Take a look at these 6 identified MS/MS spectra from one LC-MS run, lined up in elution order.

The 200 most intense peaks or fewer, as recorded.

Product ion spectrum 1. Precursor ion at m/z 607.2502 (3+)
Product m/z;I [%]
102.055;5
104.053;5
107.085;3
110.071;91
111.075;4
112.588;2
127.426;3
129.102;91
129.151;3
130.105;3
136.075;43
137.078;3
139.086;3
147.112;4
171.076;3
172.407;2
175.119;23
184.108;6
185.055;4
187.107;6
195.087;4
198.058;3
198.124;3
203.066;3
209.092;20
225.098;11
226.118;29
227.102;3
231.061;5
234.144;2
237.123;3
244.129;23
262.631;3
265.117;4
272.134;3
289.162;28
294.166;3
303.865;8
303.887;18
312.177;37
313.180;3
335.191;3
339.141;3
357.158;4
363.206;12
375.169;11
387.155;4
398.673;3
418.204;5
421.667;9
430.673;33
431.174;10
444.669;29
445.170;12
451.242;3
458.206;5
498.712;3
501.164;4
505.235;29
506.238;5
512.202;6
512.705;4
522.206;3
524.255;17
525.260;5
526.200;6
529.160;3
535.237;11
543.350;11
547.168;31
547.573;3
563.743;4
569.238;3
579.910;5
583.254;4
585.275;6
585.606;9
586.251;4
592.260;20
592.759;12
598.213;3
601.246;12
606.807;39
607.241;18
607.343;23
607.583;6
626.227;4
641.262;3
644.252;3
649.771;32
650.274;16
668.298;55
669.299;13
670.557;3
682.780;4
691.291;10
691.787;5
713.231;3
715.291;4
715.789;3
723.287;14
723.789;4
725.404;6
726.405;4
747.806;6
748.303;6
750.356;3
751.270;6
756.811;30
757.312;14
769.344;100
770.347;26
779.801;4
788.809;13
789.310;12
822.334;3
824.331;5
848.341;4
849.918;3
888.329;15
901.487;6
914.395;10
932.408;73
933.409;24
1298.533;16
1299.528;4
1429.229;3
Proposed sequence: DKMM[+15.9949]N[+0.9840]GGHYTYSENR
Conf.: 0.99
Other candidates: none found
Modified residues: oxidation on M4 and deamidation on N5 | Cleavages seen: 13 of 14 | Protein: Parkinson disease protein 7 (PARK7, Q99497) | Position in protein: 131-145 | Species: Homo sapiens | Measured neutral mass: 1818.729 Da | Residues whose order the peaks leave open: D1-K2
Peak labels: 102.055 is E immonium | 104.053 is M immonium | 110.071 is H immonium | 111.075 is H immonium+i | 136.075 is Y immonium | 137.078 is Y immonium+i | 175.119 is y1 | 195.087 is internal GH | 226.118 is b2-H2O | 227.102 is b2-NH3 | 237.123 is internal YT-CO | 244.129 is b2 | 265.117 is internal YT | 272.134 is y2-NH3 | 289.162 is y2 | 357.158 is b3-H2O | 375.169 is b3 | 418.204 is y3 | 444.669 is b8^2 | 445.170 is b8^2+i | 458.206 is b4-CH4SO | 505.235 is y4 | 506.238 is y4+i | 522.206 is b4 | 526.200 is b9^2 | 535.237 is y8^2 | 563.743 is y9^2 | 583.254 is y10-H2O^2 | 592.260 is y10^2 | 592.759 is y10^2+i | 601.246 is precursor-H2O^3 | 641.262 is y11-NH3^2 | 649.771 is y11^2 | 650.274 is y11^2+i | 668.298 is y5 | 669.299 is y5+i | 691.291 is y12-CH4SO^2 | 691.787 is y12-CH4SO^2+i | 723.287 is y12^2 | 723.789 is y12^2+i | 751.270 is b7 | 756.811 is y13-CH4SO^2 | 757.312 is y13-CH4SO^2+i | 769.344 is y6 | 770.347 is y6+i | 779.801 is y13-H2O^2 | 788.809 is y13^2 | 789.310 is y13^2+i | 824.331 is b8-CH4SO | 888.329 is b8 | 914.395 is y7-H2O | 932.408 is y7 | 933.409 is y7+i | 1298.533 is y11 | 1299.528 is y11+i

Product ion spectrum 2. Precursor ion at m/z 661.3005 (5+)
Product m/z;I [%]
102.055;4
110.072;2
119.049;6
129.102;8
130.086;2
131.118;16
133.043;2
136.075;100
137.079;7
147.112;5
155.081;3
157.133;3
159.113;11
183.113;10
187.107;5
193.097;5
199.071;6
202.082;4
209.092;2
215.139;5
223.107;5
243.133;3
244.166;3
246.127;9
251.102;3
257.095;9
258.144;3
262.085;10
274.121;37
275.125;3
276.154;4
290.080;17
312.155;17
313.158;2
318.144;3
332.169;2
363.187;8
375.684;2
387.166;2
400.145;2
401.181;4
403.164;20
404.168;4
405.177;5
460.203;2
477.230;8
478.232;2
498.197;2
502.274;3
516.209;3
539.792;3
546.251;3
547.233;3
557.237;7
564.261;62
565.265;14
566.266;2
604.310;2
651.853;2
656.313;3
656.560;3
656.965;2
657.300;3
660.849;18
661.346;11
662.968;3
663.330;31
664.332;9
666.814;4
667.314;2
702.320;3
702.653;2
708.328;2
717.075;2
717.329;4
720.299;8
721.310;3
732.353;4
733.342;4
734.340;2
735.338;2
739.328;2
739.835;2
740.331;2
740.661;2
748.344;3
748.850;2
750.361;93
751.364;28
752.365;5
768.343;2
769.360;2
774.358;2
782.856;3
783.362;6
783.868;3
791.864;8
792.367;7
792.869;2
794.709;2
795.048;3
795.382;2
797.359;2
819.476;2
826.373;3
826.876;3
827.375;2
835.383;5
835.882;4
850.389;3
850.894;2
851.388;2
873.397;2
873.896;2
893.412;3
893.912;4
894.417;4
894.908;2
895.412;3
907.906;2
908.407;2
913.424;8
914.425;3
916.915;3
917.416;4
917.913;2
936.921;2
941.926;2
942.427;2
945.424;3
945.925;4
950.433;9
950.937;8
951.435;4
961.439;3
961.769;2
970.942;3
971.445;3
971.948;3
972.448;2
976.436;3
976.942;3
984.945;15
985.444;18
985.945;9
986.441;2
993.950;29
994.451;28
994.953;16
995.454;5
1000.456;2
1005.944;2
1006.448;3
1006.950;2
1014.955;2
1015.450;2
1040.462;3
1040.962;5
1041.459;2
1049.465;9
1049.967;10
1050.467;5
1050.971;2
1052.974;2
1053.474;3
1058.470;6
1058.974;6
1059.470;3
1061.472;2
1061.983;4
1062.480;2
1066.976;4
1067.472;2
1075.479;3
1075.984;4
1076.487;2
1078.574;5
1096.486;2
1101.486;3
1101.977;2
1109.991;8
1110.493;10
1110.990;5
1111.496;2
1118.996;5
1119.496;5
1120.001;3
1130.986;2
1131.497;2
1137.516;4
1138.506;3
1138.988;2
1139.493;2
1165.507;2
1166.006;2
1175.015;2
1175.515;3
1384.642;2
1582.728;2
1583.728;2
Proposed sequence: IC[+57.0215]EPGYSPTYKQDKHYGYNSYSVSNSEK at M+1
Conf.: 0.90
Other candidates: none found
Modified residues: carbamidomethylation on C2 | Cleavages seen: 13 of 27 | Protein: Cathepsin B (CTSB, P07858) | Position in protein: 210-237 | Species: Homo sapiens | Measured neutral mass: 3301.466 Da (M+1 peak) | Residues whose order the peaks leave open: I1-C2, P4-G5, S7-N19
Peak labels: 102.055 is E immonium | 110.072 is H immonium | 129.102 is y1-H2O | 130.086 is y1-NH3 | 133.043 is C(cam) immonium | 136.075 is Y immonium | 137.079 is Y immonium+i | 147.112 is y1 | 155.081 is internal PG | 159.113 is internal SV-CO | 187.107 is internal SV | 202.082 is internal NS | 223.107 is internal YS-CO | 246.127 is a2 | 251.102 is internal YS | 258.144 is y2-H2O | 262.085 is internal C[+57.0215]E-CO | 274.121 is b2 | 275.125 is b2+i | 276.154 is y2 | 290.080 is internal C[+57.0215]E | 318.144 is internal PGY | 332.169 is y6^2 | 363.187 is y3 | 375.684 is y7^2 | 403.164 is b3 | 404.168 is b3+i | 405.177 is internal PGYS | 460.203 is y4-NH3 | 477.230 is y4 | 478.232 is y4+i | 498.197 is internal YGYN | 546.251 is y5-H2O | 547.233 is y5-NH3 | 557.237 is b5 | 564.261 is y5 | 565.265 is y5+i | 566.266 is y5+2i | 663.330 is y6 | 664.332 is y6+i | 720.299 is b6 | 732.353 is y7-H2O | 750.361 is y7 | 751.364 is y7+i | 752.365 is y7+2i | 873.397 is y15-NH3^2 | 873.896 is y15-NH3^2+i | 893.912 is b15-H2O^2 | 894.417 is b15-H2O^2+i | 913.424 is y8 | 914.425 is y8+i | 1000.456 is y9 | 1096.486 is y10-H2O

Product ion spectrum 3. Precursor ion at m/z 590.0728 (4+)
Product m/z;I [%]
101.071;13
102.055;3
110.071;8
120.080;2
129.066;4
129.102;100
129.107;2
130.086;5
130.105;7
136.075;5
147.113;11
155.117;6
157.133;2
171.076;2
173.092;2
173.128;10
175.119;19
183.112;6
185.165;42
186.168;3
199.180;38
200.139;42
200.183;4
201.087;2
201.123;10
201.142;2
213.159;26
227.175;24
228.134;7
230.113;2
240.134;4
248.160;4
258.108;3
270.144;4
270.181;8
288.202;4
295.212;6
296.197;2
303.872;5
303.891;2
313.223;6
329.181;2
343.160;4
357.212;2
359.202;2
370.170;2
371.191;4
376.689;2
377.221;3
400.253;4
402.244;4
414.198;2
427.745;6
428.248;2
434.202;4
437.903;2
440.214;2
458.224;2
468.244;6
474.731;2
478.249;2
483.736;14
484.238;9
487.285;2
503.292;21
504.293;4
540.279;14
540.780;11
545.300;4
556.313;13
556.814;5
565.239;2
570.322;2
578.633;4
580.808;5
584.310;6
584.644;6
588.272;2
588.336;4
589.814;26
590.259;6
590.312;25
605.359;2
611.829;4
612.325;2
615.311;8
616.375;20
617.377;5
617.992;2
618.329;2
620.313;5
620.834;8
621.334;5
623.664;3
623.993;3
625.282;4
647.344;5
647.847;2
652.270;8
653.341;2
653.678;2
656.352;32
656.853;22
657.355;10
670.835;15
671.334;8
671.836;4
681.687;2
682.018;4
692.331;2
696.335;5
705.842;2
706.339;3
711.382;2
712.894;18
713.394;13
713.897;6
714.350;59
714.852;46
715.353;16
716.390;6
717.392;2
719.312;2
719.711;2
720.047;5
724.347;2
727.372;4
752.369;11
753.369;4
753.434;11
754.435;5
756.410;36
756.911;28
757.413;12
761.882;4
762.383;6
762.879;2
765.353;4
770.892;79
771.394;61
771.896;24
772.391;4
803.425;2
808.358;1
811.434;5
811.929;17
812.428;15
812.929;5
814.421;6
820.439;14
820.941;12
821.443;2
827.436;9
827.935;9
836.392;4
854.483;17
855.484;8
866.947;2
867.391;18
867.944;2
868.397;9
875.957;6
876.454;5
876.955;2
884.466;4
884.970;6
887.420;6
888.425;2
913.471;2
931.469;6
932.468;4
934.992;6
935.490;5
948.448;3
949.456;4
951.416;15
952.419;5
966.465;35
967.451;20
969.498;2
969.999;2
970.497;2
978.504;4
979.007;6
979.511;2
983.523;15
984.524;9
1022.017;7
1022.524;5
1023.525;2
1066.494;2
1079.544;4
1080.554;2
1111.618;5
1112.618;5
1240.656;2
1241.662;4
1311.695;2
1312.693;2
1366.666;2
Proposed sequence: AKLSSTQQSLAEKETHLTNLR at M+2
Conf.: 0.99
Other candidates: none found
Modified residues: none | Cleavages seen: 19 of 20 | Protein: ELKS/Rab6-interacting/CAST family member 1 (ERC1, Q8IUD2) | Position in protein: 893-913 | Species: Homo sapiens | Measured neutral mass: 2356.262 Da (M+2 peak) | Residues whose order the peaks leave open: A1-K2
Peak labels: 101.071 is Q immonium | 102.055 is E immonium | 110.071 is H immonium | 175.119 is y1 | 183.112 is b2-NH3 | 200.139 is b2 | 288.202 is y2 | 295.212 is b3-H2O | 296.197 is b3-NH3 | 313.223 is b3 | 329.181 is internal QSL | 377.221 is y6^2 | 400.253 is b4 | 402.244 is y3 | 427.745 is y7^2 | 428.248 is y7^2+i | 437.903 is y11^3 | 458.224 is internal AEKE | 487.285 is b5 | 503.292 is y4 | 504.293 is y4+i | 556.313 is y9^2 | 556.814 is y9^2+i | 570.322 is b6-H2O | 588.336 is b6 | 611.829 is y10-H2O^2 | 612.325 is y10-H2O^2+i | 616.375 is y5 | 617.377 is y5+i | 620.834 is y10^2 | 621.334 is y10^2+i | 623.664 is y16^3 | 623.993 is y16^3+i | 647.344 is y11-H2O^2 | 647.847 is y11-H2O^2+i | 656.352 is y11^2 | 656.853 is y11^2+i | 657.355 is y11^2+2i | 681.687 is y18^3 | 682.018 is y18^3+i | 712.894 is y12^2 | 713.394 is y12^2+i | 713.897 is y12^2+2i | 716.390 is b7 | 717.392 is b7+i | 753.434 is y6 | 754.435 is y6+i | 756.410 is y13^2 | 756.911 is y13^2+i | 757.413 is y13^2+2i | 811.434 is y14-H2O^2 | 811.929 is y14-NH3^2 | 812.428 is y14-NH3^2+i | 812.929 is y14-NH3^2+2i | 820.439 is y14^2 | 820.941 is y14^2+i | 821.443 is y14^2+2i | 854.483 is y7 | 855.484 is y7+i | 875.957 is y15-NH3^2 | 876.454 is y15-NH3^2+i | 876.955 is y15-NH3^2+2i | 884.466 is y15^2 | 884.970 is y15^2+i | 913.471 is b9-H2O | 934.992 is y16^2 | 935.490 is y16^2+i | 969.498 is y17-H2O^2 | 969.999 is y17-H2O^2+i | 970.497 is y17-H2O^2+2i | 978.504 is y17^2 | 979.007 is y17^2+i | 979.511 is y17^2+2i | 983.523 is y8 | 984.524 is y8+i | 1022.017 is y18^2 | 1022.524 is y18^2+i | 1111.618 is y9 | 1112.618 is y9+i | 1240.656 is y10 | 1241.662 is y10+i | 1311.695 is y11 | 1312.693 is y11+i

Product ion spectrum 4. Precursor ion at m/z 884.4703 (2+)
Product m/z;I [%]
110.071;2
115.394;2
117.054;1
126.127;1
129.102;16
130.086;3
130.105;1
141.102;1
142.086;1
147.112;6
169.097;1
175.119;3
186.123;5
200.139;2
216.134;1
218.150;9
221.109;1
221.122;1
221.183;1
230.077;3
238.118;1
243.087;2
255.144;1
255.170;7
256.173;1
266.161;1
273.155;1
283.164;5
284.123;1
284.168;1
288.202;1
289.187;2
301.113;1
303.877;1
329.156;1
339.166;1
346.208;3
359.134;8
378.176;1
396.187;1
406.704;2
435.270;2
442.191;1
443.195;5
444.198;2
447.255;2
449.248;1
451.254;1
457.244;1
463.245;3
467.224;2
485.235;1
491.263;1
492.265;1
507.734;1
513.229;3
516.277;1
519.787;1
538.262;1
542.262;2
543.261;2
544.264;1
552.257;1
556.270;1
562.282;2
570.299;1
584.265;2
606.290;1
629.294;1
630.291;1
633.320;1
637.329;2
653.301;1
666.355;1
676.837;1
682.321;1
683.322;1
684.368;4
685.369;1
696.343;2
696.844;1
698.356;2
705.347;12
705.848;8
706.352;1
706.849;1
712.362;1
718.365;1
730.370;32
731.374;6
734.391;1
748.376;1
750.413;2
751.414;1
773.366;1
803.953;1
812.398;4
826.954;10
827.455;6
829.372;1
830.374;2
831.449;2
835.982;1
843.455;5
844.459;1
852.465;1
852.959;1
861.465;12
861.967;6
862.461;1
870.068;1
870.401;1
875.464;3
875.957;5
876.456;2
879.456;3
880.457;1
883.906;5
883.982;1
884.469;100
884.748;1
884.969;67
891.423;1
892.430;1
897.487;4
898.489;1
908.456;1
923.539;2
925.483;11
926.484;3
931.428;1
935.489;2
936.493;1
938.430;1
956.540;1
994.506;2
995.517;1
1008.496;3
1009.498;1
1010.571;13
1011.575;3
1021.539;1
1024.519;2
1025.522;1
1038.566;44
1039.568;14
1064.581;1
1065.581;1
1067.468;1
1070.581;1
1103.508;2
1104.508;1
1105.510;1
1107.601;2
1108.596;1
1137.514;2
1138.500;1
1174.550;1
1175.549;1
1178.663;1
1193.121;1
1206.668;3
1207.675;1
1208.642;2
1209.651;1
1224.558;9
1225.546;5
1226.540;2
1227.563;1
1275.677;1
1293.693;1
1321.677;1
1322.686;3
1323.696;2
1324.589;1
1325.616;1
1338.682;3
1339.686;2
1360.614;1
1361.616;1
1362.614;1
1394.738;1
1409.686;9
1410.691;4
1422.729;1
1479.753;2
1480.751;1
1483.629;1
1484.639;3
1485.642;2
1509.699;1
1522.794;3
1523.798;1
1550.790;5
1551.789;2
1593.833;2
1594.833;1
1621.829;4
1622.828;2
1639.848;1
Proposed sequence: DGRGALQNIIPAS[+27.9949]TGAAK
Conf.: 0.90
Other candidates: none found
Modified residues: formylation on S13 | Cleavages seen: 14 of 17 | Protein: Glyceraldehyde-3-phosphate dehydrogenase (GAPDH, P04406) | Position in protein: 198-215 | Species: Homo sapiens | Measured neutral mass: 1766.926 Da | Residues whose order the peaks leave open: G2-R3, G4-L6
Peak labels: 129.102 is y1-H2O | 130.086 is y1-NH3 | 130.105 is y1-H2O+i | 141.102 is internal PA-CO | 147.112 is y1 | 169.097 is internal PA | 200.139 is y2-H2O | 218.150 is y2 | 284.123 is internal PAS[+27.9949] | 289.187 is y3 | 329.156 is b3 | 346.208 is y4 | 442.191 is internal PAS[+27.9949]TG | 447.255 is y5 | 463.245 is b9^2 | 513.229 is internal PAS[+27.9949]TGA | 519.787 is b10^2 | 562.282 is y6 | 570.299 is b6 | 633.320 is y7 | 698.356 is b7 | 712.362 is y8-H2O | 730.370 is y8 | 731.374 is y8+i | 812.398 is b8 | 826.954 is y17^2 | 827.455 is y17^2+i | 843.455 is y9 | 844.459 is y9+i | 875.464 is precursor-H2O^2 | 875.957 is precursor-NH3^2 | 876.456 is precursor-NH3^2+i | 884.469 is precursor^2 | 884.969 is precursor^2+i | 897.487 is a9 | 898.489 is a9+i | 908.456 is b9-NH3 | 925.483 is b9 | 926.484 is b9+i | 956.540 is y10 | 1010.571 is a10 | 1011.575 is a10+i | 1021.539 is b10-NH3 | 1038.566 is b10 | 1039.568 is b10+i | 1070.581 is y11 | 1293.693 is a13 | 1321.677 is b13 | 1394.738 is a14 | 1422.729 is b14 | 1479.753 is b15 | 1480.751 is b15+i | 1522.794 is a16 | 1523.798 is a16+i | 1550.790 is b16 | 1551.789 is b16+i | 1593.833 is a17 | 1594.833 is a17+i | 1621.829 is b17 | 1622.828 is b17+i

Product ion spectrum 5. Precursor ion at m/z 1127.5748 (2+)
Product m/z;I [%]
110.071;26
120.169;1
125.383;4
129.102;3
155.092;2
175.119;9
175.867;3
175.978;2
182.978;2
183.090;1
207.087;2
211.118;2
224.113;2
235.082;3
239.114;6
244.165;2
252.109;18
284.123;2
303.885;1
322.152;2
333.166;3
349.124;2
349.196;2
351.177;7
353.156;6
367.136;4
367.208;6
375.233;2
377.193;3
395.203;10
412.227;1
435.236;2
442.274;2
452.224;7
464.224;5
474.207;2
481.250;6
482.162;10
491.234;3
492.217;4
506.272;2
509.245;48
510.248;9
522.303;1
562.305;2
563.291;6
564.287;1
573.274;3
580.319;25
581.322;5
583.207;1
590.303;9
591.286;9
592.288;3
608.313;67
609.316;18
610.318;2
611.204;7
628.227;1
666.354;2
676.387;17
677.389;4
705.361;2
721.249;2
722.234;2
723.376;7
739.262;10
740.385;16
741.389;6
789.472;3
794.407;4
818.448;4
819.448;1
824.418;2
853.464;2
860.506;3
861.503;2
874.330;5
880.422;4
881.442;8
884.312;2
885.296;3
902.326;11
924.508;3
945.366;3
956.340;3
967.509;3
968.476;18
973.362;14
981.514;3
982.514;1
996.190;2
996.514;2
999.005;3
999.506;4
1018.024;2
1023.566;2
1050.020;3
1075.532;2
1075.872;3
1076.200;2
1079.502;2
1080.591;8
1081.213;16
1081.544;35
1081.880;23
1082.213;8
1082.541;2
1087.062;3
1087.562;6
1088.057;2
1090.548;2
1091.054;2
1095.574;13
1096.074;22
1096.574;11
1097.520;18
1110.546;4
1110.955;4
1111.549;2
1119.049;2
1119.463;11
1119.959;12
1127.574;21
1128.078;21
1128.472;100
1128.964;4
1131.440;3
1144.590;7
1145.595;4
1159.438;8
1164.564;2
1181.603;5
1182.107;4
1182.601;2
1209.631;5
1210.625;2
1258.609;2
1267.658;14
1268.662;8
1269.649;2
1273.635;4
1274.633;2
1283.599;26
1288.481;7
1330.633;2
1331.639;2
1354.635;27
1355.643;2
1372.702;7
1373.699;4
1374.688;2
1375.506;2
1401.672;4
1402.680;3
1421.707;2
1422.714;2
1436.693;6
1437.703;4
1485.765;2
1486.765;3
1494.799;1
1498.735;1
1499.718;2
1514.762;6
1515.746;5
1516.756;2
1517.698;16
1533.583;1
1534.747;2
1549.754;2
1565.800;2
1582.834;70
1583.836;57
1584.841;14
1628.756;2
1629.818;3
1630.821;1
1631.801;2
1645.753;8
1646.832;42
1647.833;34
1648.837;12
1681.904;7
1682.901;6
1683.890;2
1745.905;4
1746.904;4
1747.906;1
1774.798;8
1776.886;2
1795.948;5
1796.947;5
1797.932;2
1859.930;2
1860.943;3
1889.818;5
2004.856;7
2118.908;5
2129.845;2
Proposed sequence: GVTHNVPIYEGYALPHAIM[+15.9949]R
Conf.: 0.90
Other candidates: none found
Modified residues: oxidation on M19 | Cleavages seen: 16 of 19 | Measured neutral mass: 2253.135 Da | Residues whose order the peaks leave open: G1-T3, P15-H16
Peak labels: 110.071 is H immonium | 129.102 is a2 | 175.119 is y1 | 322.152 is y2 | 351.177 is internal HNV | 353.156 is internal THN | 367.208 is a4 | 377.193 is b4-H2O | 395.203 is b4 | 435.236 is y3 | 442.274 is y4-CH4SO | 452.224 is internal VTHN | 481.250 is a5 | 491.234 is b5-H2O | 492.217 is b5-NH3 | 506.272 is y4 | 509.245 is b5 | 510.248 is b5+i | 564.287 is y10-NH3^2 | 580.319 is a6 | 581.322 is a6+i | 590.303 is b6-H2O | 591.286 is b6-NH3 | 592.288 is b6-NH3+i | 608.313 is b6 | 609.316 is b6+i | 610.318 is b6+2i | 676.387 is y6-CH4SO | 677.389 is y6-CH4SO+i | 705.361 is b7 | 740.385 is y6 | 741.389 is y6+i | 789.472 is y7-CH4SO | 818.448 is b8 | 819.448 is b8+i | 853.464 is y7 | 860.506 is y8-CH4SO | 861.503 is y8-CH4SO+i | 924.508 is y8 | 981.514 is b9 | 982.514 is b9+i | 999.005 is y17^2 | 999.506 is y17^2+i | 1023.566 is y9-CH4SO | 1080.591 is y10-CH4SO | 1087.562 is y9 | 1090.548 is y19-NH3^2 | 1091.054 is y19-NH3^2+i | 1095.574 is precursor-CH4SO^2 | 1096.074 is precursor-CH4SO^2+i | 1096.574 is precursor-CH4SO^2+2i | 1110.546 is b10 | 1111.549 is b10+i | 1119.049 is precursor-NH3^2 | 1127.574 is precursor^2 | 1128.078 is precursor^2+i | 1144.590 is y10 | 1145.595 is y10+i | 1209.631 is y11-CH4SO | 1210.625 is y11-CH4SO+i | 1273.635 is y11 | 1274.633 is y11+i | 1330.633 is b12 | 1331.639 is b12+i | 1372.702 is y12-CH4SO | 1373.699 is y12-CH4SO+i | 1401.672 is b13 | 1402.680 is b13+i | 1436.693 is y12 | 1437.703 is y12+i | 1486.765 is a14 | 1514.762 is b14 | 1582.834 is y14-CH4SO | 1583.836 is y14-CH4SO+i | 1584.841 is y14-CH4SO+2i | 1629.818 is y14-NH3 | 1630.821 is y14-NH3+i | 1646.832 is y14 | 1647.833 is y14+i | 1648.837 is y14+2i | 1681.904 is y15-CH4SO | 1682.901 is y15-CH4SO+i | 1683.890 is y15-CH4SO+2i | 1745.905 is y15 | 1746.904 is y15+i | 1747.906 is y15+2i | 1795.948 is y16-CH4SO | 1796.947 is y16-CH4SO+i | 1859.930 is y16 | 1860.943 is y16+i

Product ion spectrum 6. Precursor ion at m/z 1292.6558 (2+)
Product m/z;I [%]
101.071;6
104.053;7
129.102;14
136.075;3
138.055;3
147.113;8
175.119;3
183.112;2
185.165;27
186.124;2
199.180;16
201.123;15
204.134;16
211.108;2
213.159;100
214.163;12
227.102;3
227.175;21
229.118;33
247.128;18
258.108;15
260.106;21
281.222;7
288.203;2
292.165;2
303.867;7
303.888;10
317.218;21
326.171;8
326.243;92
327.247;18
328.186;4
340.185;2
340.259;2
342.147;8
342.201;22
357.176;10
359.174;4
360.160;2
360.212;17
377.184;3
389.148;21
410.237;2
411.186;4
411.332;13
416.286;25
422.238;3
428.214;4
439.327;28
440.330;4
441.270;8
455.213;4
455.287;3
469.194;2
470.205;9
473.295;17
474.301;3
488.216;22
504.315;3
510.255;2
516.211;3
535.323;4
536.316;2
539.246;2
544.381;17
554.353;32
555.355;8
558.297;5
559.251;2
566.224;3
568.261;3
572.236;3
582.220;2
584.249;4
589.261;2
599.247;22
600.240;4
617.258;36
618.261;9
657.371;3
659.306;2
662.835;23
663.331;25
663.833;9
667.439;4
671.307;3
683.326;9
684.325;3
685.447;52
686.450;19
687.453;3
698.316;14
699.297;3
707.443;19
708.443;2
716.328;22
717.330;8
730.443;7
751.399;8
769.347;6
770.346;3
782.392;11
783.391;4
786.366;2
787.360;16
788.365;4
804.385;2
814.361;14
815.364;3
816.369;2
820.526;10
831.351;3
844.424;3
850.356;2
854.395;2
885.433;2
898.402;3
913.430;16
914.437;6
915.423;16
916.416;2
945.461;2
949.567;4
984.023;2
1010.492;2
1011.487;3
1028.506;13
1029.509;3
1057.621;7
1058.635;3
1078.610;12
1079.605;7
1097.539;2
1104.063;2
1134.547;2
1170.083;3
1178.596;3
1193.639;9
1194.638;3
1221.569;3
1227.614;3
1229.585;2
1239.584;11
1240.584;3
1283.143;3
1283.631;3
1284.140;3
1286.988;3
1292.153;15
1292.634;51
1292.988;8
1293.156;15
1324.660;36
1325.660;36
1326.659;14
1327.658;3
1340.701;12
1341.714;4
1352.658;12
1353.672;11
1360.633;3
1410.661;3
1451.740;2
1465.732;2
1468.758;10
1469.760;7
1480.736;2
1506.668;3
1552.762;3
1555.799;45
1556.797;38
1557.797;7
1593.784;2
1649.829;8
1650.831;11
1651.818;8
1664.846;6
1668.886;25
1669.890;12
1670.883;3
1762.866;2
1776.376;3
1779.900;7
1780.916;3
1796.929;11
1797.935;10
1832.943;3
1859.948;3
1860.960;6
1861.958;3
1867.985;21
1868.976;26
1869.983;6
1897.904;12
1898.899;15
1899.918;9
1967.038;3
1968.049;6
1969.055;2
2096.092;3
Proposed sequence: EVMQEVAQLSQFDEELYKVIGK at M+1
Conf.: 0.99
Other candidates: none found
Modified residues: none | Cleavages seen: 20 of 21 | Protein: Serine--tRNA ligase, cytoplasmic (SARS1, P49591) | Position in protein: 232-253 | Species: Homo sapiens | Measured neutral mass: 2583.297 Da (M+1 peak) | Residues whose order the peaks leave open: E1-V2
Peak labels: 101.071 is Q immonium | 104.053 is M immonium | 129.102 is y1-H2O | 136.075 is Y immonium | 147.113 is y1 | 186.124 is y2-H2O | 201.123 is a2 | 204.134 is y2 | 211.108 is b2-H2O | 229.118 is b2 | 317.218 is y3 | 342.147 is b3-H2O | 357.176 is internal QEV | 359.174 is internal VMQ | 360.160 is b3 | 389.148 is internal MQE | 416.286 is y4 | 428.214 is internal QEVA | 470.205 is b4-H2O | 488.216 is b4 | 504.315 is internal LYKV | 544.381 is y5 | 589.261 is a5 | 599.247 is b5-H2O | 617.258 is b5 | 618.261 is b5+i | 698.316 is b6-H2O | 699.297 is b6-NH3 | 707.443 is y6 | 708.443 is y6+i | 716.328 is b6 | 717.330 is b6+i | 769.347 is b7-H2O | 770.346 is b7-H2O+i | 787.360 is b7 | 788.365 is b7+i | 820.526 is y7 | 898.402 is b8-NH3 | 915.423 is b8 | 949.567 is y8 | 984.023 is y17^2 | 1010.492 is b9-H2O | 1011.487 is b9-NH3 | 1028.506 is b9 | 1029.509 is b9+i | 1078.610 is y9 | 1079.605 is y9+i | 1097.539 is b10-H2O | 1104.063 is y19-NH3^2 | 1193.639 is y10 | 1194.638 is y10+i | 1283.143 is precursor-H2O^2 | 1292.153 is precursor^2 | 1340.701 is y11 | 1341.714 is y11+i | 1451.740 is y12-NH3 | 1468.758 is y12 | 1469.760 is y12+i | 1555.799 is y13 | 1556.797 is y13+i | 1557.797 is y13+2i | 1668.886 is y14 | 1669.890 is y14+i | 1670.883 is y14+2i | 1779.900 is y15-NH3 | 1780.916 is y15-NH3+i | 1796.929 is y15 | 1797.935 is y15+i | 1867.985 is y16 | 1868.976 is y16+i | 1869.983 is y16+2i | 1967.038 is y17 | 1968.049 is y17+i | 1969.055 is y17+2i | 2096.092 is y18

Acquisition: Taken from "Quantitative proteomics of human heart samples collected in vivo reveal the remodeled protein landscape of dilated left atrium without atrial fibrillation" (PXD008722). This one is from Homo sapiens. Digested with trypsin. Instrument used: Q Exactive. Fragmentation used: HCD.